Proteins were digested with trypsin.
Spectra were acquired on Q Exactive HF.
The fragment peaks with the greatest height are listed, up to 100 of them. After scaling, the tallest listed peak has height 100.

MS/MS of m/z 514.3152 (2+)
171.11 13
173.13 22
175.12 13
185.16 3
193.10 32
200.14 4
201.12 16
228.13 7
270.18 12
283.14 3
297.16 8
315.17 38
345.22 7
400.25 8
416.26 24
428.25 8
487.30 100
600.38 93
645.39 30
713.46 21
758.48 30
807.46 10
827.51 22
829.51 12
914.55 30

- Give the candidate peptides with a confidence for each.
  1. LSNILAALGR	0.99

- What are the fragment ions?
  171.11: LG internal, 173.13: a2, 175.12: y1, 200.14: NI-CO internal, 201.12: b2, 228.13: NI internal, 297.16: b3-H2O, 315.17: b3, 345.22: y3, 400.25: a4, 416.26: y4, 428.25: b4, 487.30: y5, 600.38: y6, 713.46: y7, 827.51: y8, 914.55: y9

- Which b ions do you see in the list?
  b2, b3 and b4.

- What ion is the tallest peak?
  That's y5 at m/z 487.30, in other words the last 5 residues (AALGR), charge 1+.